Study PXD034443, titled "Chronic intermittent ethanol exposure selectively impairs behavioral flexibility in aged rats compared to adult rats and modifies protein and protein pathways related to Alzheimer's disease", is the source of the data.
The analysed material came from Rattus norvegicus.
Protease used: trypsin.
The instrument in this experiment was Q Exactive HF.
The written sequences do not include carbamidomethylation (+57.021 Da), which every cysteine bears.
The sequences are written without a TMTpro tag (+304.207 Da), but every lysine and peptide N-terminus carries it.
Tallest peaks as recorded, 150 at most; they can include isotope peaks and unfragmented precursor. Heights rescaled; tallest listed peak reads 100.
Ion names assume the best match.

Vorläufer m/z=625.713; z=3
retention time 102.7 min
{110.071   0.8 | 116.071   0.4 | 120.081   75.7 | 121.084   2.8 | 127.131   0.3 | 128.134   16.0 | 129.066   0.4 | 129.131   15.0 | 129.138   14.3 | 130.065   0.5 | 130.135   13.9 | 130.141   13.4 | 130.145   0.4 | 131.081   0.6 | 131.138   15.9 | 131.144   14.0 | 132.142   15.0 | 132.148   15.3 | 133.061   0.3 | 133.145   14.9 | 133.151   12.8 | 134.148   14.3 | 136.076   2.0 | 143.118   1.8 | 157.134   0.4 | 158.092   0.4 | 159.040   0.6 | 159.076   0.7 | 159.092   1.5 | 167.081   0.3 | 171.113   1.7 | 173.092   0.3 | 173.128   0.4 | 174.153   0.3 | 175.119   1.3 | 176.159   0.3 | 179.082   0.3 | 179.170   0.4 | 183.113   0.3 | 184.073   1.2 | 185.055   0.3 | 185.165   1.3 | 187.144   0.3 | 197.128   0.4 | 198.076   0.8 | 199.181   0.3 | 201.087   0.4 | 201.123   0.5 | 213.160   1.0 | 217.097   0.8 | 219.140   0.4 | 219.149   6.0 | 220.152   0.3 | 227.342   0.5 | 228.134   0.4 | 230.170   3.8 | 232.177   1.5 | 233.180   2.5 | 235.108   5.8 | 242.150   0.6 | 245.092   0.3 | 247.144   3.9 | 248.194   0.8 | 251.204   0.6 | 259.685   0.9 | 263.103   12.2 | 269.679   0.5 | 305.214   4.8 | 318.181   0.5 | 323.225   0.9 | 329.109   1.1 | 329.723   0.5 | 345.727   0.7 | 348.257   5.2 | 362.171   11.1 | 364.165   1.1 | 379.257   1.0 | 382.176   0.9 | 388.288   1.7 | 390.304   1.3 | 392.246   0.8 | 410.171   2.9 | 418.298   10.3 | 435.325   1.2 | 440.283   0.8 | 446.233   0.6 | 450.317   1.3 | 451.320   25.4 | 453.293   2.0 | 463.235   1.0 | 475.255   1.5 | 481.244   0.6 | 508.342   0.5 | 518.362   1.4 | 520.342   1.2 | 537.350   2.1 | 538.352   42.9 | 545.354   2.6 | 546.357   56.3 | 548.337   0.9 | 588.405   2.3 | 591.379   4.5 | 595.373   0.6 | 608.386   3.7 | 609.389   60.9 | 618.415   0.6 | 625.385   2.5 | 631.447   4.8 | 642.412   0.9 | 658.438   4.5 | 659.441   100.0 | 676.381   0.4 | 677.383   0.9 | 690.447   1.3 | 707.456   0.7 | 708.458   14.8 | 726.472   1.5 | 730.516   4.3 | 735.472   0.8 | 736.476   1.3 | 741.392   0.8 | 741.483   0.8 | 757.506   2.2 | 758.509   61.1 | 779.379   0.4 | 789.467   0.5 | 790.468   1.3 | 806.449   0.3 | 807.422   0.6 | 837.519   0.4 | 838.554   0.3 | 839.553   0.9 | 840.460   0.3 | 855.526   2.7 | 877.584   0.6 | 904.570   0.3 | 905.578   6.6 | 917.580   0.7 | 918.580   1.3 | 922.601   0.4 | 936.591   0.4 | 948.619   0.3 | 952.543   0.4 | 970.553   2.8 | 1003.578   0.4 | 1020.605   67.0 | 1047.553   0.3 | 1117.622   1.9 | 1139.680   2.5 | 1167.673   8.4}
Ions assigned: {"451.320": "y1 +K", "538.352": "y2 +S", "269.679": "y2++", "609.389": "y3 +A", "708.458": "y4 +V", "855.526": "y5 +F", "970.553": "y6 +D", "1117.622": "y7 +F", "418.298": "b1 +L", "546.357": "b2 +Q", "659.441": "b3 +I", "758.509": "b4 +V", "905.578": "b5 +F", "1020.605": "b6 +D", "1167.673": "b7 +F", "520.342": "y2-H2O", "591.379": "y3-H2O", "690.447": "y4-H2O", "345.727": "y4-H2O++", "837.519": "y5-H2O", "952.543": "y6-H2O", "642.412": "b3-NH3", "741.483": "b4-NH3", "1003.578": "b6-NH3", "390.304": "a1", "518.362": "a2", "631.447": "a3", "730.516": "a4", "877.584": "a5", "1139.680": "a7", "131.081": "internal-AS-CO", "143.118": "internal-VA-CO", "159.076": "internal-AS", "171.113": "internal-VA", "185.165": "internal-IV-CO", "213.160": "internal-IV", "219.149": "internal-VF-CO", "235.108": "internal-FD-CO", "242.150": "internal-QI", "247.144": "internal-VF", "263.103": "internal-FD", "318.181": "internal-FVA", "362.171": "internal-VFD", "410.171": "internal-FDF", "475.255": "internal-IVFD", "120.081": "imm(F)", "305.214": "tag ion", "127.131": "reporter ion", "128.134": "reporter ion", "129.131": "reporter ion", "129.138": "reporter ion", "130.135": "reporter ion", "130.141": "reporter ion", "130.145": "reporter ion", "131.138": "reporter ion", "131.144": "reporter ion", "132.142": "reporter ion", "132.148": "reporter ion", "133.145": "reporter ion", "133.151": "reporter ion", "134.148": "reporter ion", "121.084": "imm(F) 13C", "220.152": "internal-VF-CO 13C"}
Putative peptide: LQIVFDFVASK
Estimated confidence: 0.99
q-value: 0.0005 | Taxon: Rattus norvegicus | Residues the ladder does not order: none